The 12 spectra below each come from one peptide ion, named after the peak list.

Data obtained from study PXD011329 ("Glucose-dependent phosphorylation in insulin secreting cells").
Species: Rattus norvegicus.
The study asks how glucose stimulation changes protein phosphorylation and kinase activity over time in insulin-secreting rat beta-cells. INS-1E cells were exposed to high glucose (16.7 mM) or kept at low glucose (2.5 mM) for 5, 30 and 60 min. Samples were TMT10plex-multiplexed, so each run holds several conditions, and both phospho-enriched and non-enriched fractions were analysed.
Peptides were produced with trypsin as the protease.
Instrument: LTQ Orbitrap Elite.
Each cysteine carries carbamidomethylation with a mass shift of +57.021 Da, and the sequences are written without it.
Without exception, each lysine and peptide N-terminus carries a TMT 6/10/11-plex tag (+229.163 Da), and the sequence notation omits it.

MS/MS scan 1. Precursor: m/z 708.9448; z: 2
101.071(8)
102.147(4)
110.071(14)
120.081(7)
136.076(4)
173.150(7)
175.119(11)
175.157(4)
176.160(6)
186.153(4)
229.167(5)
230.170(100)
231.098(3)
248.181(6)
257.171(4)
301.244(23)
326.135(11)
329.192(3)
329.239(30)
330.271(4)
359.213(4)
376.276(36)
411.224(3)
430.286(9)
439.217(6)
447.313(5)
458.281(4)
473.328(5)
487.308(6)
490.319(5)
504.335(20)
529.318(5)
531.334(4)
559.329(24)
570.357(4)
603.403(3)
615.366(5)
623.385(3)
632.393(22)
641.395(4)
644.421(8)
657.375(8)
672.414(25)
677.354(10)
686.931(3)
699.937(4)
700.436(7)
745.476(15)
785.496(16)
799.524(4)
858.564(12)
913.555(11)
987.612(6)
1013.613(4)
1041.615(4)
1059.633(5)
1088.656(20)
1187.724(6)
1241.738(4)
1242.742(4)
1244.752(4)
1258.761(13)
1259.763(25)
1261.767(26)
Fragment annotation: 376.276 (y(1)); 504.335 (y(2)); 632.393 (y(3)); 745.476 (y(4)); 858.564 (y(5)); 987.612 (y(6)); 1088.656 (y(7)); 329.239 (b(1)); 430.286 (b(2)); 559.329 (b(3)); 672.414 (b(4)); 785.496 (b(5)); 913.555 (b(6)); 1041.615 (b(7)); 487.308 (y(2)-NH3); 615.366 (y(3)-NH3); 301.244 (a(1)); 531.334 (a(3)); 644.421 (a(4)); 1013.613 (a(7)); 699.937 (prec-H2O++); 700.436 (prec-NH3++); 231.098 (TE internal); 101.071 (imm(Q)); 230.170 (whole tag)
Shortlist:
1. VTELLQQK, 99%
Monoisotopic mass: 1415.8754 Da
Source protein: CDK5 regulatory subunit-associated protein 3 (Cdk5rap3, Q9JLH7)
Protein positions: 431-438

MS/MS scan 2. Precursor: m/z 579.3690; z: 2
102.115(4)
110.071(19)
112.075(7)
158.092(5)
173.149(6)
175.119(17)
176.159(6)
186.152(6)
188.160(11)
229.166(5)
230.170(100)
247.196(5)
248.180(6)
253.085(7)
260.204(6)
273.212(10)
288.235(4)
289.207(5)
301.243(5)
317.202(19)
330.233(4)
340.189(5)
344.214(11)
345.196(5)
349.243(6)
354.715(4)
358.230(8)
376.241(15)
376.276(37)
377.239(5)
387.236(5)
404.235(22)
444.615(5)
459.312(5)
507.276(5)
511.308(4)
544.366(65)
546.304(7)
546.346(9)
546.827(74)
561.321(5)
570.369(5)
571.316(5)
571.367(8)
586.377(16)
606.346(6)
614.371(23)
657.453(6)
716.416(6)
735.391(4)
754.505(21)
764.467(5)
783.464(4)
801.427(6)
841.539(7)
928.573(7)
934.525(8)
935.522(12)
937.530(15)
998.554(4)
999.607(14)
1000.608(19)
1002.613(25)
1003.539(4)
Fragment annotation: 376.276 (y(1)); 544.366 (y(3)); 657.453 (y(4)); 754.505 (y(5)); 841.539 (y(6)); 317.202 (b(1)); 404.235 (b(2)); 614.371 (b(4)); 289.207 (a(1)); 376.241 (a(2)); 586.377 (a(4)); 570.369 (prec-H2O++); 230.170 (whole tag)
Shortlist:
1. SSPLPAK, 98%
Monoisotopic mass: 1156.7222 Da

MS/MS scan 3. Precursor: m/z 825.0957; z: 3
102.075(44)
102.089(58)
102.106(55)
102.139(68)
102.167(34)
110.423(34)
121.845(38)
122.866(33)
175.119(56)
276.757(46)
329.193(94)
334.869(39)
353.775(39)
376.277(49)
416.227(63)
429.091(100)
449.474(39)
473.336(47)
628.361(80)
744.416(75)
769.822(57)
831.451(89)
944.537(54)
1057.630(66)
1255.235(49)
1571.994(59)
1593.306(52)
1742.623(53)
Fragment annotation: 175.119 (y(1)); 329.193 (y(3)); 628.361 (y(5)); 744.416 (b(5)); 831.451 (b(6)); 944.537 (b(7)); 1057.630 (b(8))
Shortlist:
1. ETVGQSLLQQTQMGDIWPGR, 90%
Monoisotopic mass: 2472.2634 Da
Source protein: Synaptotagmin-like protein 4 (Sytl4, Q8VHQ7)
Protein positions: 150-169

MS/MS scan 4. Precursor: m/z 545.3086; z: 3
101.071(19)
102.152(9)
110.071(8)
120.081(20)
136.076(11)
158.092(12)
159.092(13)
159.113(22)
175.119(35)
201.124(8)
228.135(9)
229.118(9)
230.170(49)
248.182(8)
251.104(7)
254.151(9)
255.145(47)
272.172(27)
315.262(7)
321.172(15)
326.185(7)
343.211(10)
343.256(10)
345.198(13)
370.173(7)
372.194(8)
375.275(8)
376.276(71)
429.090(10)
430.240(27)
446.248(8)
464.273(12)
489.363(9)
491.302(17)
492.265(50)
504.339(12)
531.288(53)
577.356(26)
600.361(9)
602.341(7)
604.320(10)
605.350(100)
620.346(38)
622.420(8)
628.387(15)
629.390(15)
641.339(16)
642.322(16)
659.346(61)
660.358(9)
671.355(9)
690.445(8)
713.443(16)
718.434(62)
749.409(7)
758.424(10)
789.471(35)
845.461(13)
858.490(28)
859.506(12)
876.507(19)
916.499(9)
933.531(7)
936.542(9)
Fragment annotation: 175.119 (y(1)); 272.172 (y(2)); 343.211 (y(3)); 430.240 (y(4)); 531.288 (y(5)); 659.346 (y(6)); 345.198 (b(1)); 492.265 (b(2)); 605.350 (b(3)); 718.434 (b(4)); 789.471 (b(5)); 876.507 (b(6)); 158.092 (y(1)-NH3); 255.145 (y(2)-NH3); 326.185 (y(3)-NH3); 641.339 (y(6)-H2O); 642.322 (y(6)-NH3); 321.172 (y(6)-H2O++); 858.490 (b(6)-H2O); 464.273 (a(2)); 577.356 (a(3)); 228.135 (VQ internal); 101.071 (imm(Q)); 120.081 (imm(F)); 230.170 (whole tag)
Shortlist:
1. DFLLASVQTSAPR, 99%
Monoisotopic mass: 1632.9038 Da
Source protein: Synaptopodin-2 (Synpo2, D4A702)
Protein positions: 130-142

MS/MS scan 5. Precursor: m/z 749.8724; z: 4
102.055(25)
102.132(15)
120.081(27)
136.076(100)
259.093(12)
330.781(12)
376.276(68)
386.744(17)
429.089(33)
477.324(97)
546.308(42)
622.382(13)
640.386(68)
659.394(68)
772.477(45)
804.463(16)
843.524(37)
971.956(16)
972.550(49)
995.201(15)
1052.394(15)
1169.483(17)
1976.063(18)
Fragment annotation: 376.276 (y(1)); 477.324 (y(2)); 640.386 (y(3)); 546.308 (b(3)); 659.394 (b(4)); 772.477 (b(5)); 972.550 (b(7)); 622.382 (y(3)-H2O); 259.093 (EE internal); 102.055 (imm(E)); 120.081 (imm(F)); 136.076 (imm(Y))
Shortlist:
1. TSQLLAELNFEEDEEDTYYTK, 90%
Monoisotopic mass: 2995.4592 Da
Source protein: Regulator of nonsense transcripts 1 (Upf1, A0A0U1RS25)
Protein positions: 91-111

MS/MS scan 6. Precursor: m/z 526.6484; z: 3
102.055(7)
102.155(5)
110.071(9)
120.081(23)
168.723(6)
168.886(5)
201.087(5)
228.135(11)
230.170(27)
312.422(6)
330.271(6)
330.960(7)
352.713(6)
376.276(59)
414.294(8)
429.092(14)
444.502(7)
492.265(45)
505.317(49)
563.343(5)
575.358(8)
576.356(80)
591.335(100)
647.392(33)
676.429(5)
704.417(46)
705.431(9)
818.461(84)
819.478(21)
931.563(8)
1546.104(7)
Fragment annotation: 376.276 (y(1)); 505.317 (y(2)); 576.356 (y(3)); 647.392 (y(4)); 492.265 (b(2)); 591.335 (b(3)); 704.417 (b(4)); 818.461 (b(5)); 563.343 (a(3)); 201.087 (AE internal); 228.135 (IN internal); 102.055 (imm(E)); 120.081 (imm(F)); 230.170 (whole tag)
Shortlist:
1. FDVINLAAEK, 99%
Monoisotopic mass: 1576.9230 Da

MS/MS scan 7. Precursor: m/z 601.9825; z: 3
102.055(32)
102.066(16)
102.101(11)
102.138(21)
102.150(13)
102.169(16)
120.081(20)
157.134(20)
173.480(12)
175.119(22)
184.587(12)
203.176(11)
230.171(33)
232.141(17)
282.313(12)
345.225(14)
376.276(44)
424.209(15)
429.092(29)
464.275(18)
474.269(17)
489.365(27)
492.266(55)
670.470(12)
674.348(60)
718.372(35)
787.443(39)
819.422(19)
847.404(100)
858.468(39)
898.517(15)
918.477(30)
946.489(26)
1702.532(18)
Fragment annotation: 175.119 (y(1)); 232.141 (y(2)); 345.225 (y(3)); 474.269 (y(4)); 674.348 (y(6)); 787.443 (y(7)); 858.468 (y(8)); 492.266 (b(2)); 718.372 (b(4)); 847.404 (b(5)); 464.275 (a(2)); 102.055 (imm(E)); 120.081 (imm(F)); 230.171 (whole tag)
Shortlist:
1. DFPEEVAIAEELGR, 99%
Monoisotopic mass: 1802.9253 Da
Source protein: Pro-glucagon (Gcg, P06883)
Protein positions: 131-144

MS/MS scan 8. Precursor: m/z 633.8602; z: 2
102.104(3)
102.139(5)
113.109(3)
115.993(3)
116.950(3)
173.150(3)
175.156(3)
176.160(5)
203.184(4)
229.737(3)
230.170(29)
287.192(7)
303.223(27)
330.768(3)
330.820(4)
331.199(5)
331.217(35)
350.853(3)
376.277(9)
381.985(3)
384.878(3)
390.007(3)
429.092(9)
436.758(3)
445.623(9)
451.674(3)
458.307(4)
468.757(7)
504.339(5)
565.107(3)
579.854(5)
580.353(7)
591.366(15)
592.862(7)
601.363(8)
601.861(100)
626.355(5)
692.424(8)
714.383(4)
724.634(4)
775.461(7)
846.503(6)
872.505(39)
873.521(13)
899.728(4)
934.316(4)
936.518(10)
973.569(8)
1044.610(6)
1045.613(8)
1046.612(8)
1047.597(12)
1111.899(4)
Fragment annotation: 376.277 (y(1)); 504.339 (y(2)); 591.366 (y(3)); 692.424 (y(4)); 936.518 (y(6)); 468.757 (y(6)++); 331.217 (b(1)); 872.505 (y(6)-CH4SO); 436.758 (y(6)-CH4SO++); 303.223 (a(1)); 601.861 (prec-CH4SO++); 230.170 (whole tag)
Shortlist:
1. TPM(+15.99)TSQK, 99%
Monoisotopic mass: 1265.7055 Da

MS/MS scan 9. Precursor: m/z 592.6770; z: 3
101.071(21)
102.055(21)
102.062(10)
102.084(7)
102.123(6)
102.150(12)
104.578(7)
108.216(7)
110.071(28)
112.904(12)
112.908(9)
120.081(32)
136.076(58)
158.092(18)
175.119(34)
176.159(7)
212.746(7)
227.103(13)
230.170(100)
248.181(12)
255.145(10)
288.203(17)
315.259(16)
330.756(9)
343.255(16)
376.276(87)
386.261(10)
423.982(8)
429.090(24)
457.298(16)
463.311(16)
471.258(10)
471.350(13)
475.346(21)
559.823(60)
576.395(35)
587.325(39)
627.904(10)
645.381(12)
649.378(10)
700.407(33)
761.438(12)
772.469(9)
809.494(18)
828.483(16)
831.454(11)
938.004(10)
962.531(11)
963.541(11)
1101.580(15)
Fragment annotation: 376.276 (y(1)); 475.346 (y(2)); 576.395 (y(3)); 343.255 (b(1)); 587.325 (b(3)); 700.407 (b(4)); 1101.580 (b(8)); 772.469 (y(5)-H2O); 315.259 (a(1)); 101.071 (imm(Q)); 102.055 (imm(E)); 230.170 (whole tag)
Shortlist:
1. LDELQASDVTVK, 99%
Monoisotopic mass: 1775.0082 Da
Source protein: Nucleoprotein TPR (Tpr, F1MA98)
Protein positions: 166-177

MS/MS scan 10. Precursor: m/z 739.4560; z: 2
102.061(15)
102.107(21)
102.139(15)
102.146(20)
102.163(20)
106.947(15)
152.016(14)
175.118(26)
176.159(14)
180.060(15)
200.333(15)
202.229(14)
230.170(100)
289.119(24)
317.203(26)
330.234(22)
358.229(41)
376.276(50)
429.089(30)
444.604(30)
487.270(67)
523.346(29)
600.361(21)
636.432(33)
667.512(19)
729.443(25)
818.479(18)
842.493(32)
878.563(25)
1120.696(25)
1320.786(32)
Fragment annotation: 376.276 (y(1)); 523.346 (y(2)); 636.432 (y(3)); 878.563 (y(5)); 1120.696 (y(7)); 358.229 (b(1)); 487.270 (b(2)); 600.361 (b(3)); 842.493 (b(5)); 330.234 (a(1)); 230.170 (whole tag)
Shortlist:
1. QELLELFK, 99%
Monoisotopic mass: 1476.8958 Da
Source protein: Large subunit GTPase 1 homolog (Lsg1, Q5BJT6)
Protein positions: 364-371

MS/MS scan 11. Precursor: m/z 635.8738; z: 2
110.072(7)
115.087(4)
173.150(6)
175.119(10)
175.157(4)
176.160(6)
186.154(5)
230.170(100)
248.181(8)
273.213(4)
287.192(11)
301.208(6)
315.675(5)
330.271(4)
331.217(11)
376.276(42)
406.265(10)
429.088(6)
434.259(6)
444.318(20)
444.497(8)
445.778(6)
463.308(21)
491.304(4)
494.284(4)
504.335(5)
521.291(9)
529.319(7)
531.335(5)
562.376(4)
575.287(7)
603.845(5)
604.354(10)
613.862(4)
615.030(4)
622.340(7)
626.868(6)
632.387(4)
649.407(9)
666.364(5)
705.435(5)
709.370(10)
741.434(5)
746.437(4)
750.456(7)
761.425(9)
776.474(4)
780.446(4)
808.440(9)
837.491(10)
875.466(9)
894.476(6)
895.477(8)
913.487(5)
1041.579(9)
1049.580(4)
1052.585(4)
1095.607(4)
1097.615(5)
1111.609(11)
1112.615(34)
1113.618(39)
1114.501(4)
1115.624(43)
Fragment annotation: 376.276 (y(1)); 463.308 (y(2)); 562.376 (y(3)); 649.407 (y(4)); 750.456 (y(5)); 837.491 (y(6)); 287.192 (b(1)); 434.259 (b(2)); 521.291 (b(3)); 622.340 (b(4)); 709.370 (b(5)); 808.440 (b(6)); 895.477 (b(7)); 632.387 (y(4)-NH3); 406.265 (a(2)); 780.446 (a(6)); 626.868 (prec-H2O++); 230.170 (whole tag)
Shortlist:
1. GFSTSVSK, 99%
Monoisotopic mass: 1269.7334 Da

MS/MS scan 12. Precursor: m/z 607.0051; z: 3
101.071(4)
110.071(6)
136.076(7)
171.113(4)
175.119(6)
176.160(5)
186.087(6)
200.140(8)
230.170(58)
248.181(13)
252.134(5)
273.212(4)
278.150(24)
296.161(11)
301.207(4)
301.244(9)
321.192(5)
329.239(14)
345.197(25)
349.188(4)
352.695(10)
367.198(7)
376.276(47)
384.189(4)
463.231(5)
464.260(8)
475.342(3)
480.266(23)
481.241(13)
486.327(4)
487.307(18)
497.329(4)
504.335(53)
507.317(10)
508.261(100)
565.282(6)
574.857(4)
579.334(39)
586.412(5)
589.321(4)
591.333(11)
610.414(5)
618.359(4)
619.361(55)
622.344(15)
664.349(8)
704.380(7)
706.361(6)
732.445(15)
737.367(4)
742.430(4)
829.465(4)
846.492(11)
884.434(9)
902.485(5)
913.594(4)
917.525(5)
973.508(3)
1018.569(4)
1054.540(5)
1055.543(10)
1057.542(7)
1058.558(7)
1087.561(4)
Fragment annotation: 376.276 (y(1)); 504.335 (y(2)); 619.361 (y(3)); 732.445 (y(4)); 846.492 (y(5)); 917.525 (y(6)); 1018.569 (y(7)); 345.197 (b(1)); 508.261 (b(2)); 704.380 (b(4)); 902.485 (b(6)); 1087.561 (b(8)); 486.327 (y(2)-H2O); 487.307 (y(2)-NH3); 829.465 (y(5)-NH3); 589.321 (b(3)-H2O); 480.266 (a(2)); 579.334 (a(3)); 186.087 (AN internal); 278.150 (PPT-H2O internal); 296.161 (PPT internal); 367.198 (PPTA internal); 384.189 (PTAN internal); 481.241 (PPTAN internal); 101.071 (imm(Q)); 136.076 (imm(Y)); 230.170 (whole tag)
Shortlist:
1. DYVPPTANLDQK, 99%
Monoisotopic mass: 1817.9929 Da
Source protein: Staphylococcal nuclease domain-containing protein 1 (Snd1, Q66X93)
Protein positions: 327-338